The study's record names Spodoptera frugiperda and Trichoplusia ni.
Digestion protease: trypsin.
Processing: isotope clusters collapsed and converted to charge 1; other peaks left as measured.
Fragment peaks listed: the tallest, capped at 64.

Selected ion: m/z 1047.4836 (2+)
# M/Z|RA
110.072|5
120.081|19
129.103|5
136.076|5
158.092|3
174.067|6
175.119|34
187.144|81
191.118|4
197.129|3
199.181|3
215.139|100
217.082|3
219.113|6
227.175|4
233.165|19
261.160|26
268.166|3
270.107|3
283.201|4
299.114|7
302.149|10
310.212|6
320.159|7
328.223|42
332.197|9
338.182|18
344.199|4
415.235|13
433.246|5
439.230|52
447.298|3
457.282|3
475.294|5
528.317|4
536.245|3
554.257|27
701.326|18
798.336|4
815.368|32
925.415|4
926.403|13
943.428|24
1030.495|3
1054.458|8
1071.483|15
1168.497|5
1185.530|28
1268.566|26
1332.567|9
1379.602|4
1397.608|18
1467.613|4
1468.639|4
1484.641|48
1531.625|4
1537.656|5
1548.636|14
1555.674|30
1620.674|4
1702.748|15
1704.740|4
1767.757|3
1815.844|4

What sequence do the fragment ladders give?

The neutral mass is 2092.953 Da for the 2+ precursor at m/z 1047.4836.

Reading the y ions from the C-terminus, with water plus a proton (19.018) as the start:
y1 175.119: +156.101 = R
y2 338.182: +163.063 = Y
y3 439.230: +101.048 = T
y4 554.257: +115.027 = D
y5 701.326: +147.069 = F
y6 815.368: +114.042 = N
y7 943.428: +128.060 = Q
y8 1071.483: +128.055 = Q
y9 1185.530: +114.047 = N
y10 1332.567: +147.037 = M(+15.99)
y12 1548.636: +216.069 = possibly D + T, or E + S
Going from the last y ion to the whole peptide (MH+): 545.32 = an open gap

Here is the b series, read from the N-terminus and starting from a proton (1.007):
b2 215.139: +214.132 = possibly L/I + T
b3 328.223: +113.084 = L/I
b4 475.294: +147.071 = F

Between the cleavages of b 475.294 and y 1548.636, by the precursor mass: 71.04 = A

Together the steps give [214.132]LFA[216.069]M(+15.99)NQQNFDTYR, with each open stretch written as its mass. Read L as L or I.

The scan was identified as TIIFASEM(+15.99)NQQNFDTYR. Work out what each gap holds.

TI weighs 214.132, for the gap of 214.132.
SE weighs 216.075, for the gap of 216.069.
Total: 2092.952 Da calculated, 2092.953 Da from the precursor.

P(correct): 0.99
Peak annotations: 215.139 [b2], 187.144 [a2], 439.230 [y3], 1484.641 [y12-CH4SO], 328.223 [b3], 175.119 [y1], 815.368 [y6], 1555.674 [y13-CH4SO], 1185.530 [y9], 554.257 [y4], 261.160 [int(IF)], 1268.566 [y10-CH4SO], 943.428 [y7], 233.165 [int(IF-CO)], 120.081 [imm. F], 1397.608 [y11-CH4SO], 338.182 [y2], 701.326 [y5], 1702.748 [y14-CH4SO], 1071.483 [y8], 1548.636 [y12], 926.403 [y7-NH3], 332.197 [int(IFA)], 1332.567 [y10], 1054.458 [y8-NH3], 219.113 [int(FA)], 310.212 [b3-H2O], 475.294 [b4], 1168.497 [y9-NH3], 136.076 [imm. Y], 227.175 [int(II)], 528.317 [b5-H2O], 191.118 [int(FA-CO)], 1531.625 [y12-NH3], 925.415 [y7-H2O], 798.336 [y6-NH3], 217.082 [int(SE)], 447.298 [a4], 197.129 [b2-H2O], 457.282 [b4-H2O], 158.092 [y1-NH3], 199.181 [int(II-CO)], 536.245 [y8²⁺]